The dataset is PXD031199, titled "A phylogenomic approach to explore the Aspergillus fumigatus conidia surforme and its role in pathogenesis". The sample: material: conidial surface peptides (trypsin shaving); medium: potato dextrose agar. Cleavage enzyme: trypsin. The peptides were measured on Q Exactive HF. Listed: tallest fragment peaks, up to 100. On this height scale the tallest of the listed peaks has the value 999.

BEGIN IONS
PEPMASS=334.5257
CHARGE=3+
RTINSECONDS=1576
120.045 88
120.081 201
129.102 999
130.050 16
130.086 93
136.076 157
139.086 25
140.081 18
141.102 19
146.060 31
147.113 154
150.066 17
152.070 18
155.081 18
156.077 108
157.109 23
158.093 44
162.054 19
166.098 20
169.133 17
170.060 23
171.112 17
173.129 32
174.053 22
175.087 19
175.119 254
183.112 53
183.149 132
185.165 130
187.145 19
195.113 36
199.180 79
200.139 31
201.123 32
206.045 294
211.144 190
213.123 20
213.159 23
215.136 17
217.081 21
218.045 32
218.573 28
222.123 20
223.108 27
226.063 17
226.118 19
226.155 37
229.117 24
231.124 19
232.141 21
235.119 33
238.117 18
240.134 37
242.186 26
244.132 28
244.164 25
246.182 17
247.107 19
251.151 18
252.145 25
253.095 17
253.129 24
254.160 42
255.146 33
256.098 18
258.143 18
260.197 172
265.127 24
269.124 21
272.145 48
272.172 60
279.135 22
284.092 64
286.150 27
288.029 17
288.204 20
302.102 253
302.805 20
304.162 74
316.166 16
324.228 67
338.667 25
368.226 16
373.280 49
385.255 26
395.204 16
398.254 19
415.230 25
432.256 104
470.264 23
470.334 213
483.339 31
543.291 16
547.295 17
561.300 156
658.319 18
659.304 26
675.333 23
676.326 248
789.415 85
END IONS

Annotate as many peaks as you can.
175.12  y1
304.16  y2
432.26  y3
561.30  y4
676.33  y5
338.67  y5 2+
789.42  y6
395.20  y6 2+
213.16  b2
157.11  y1-H2O
158.09  y1-NH3
286.15  y2-H2O
415.23  y3-NH3
543.29  y4-H2O
272.15  y4-H2O 2+
658.32  y5-H2O
659.30  y5-NH3
185.17  a2

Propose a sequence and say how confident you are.
VILDEKER 0.99

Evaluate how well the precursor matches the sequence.
The m/z calculates to 334.5257, so the error is 0.0 ppm.

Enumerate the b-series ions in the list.
b2.

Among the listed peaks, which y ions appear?
y1, y2, y3, y4, y5 and y6.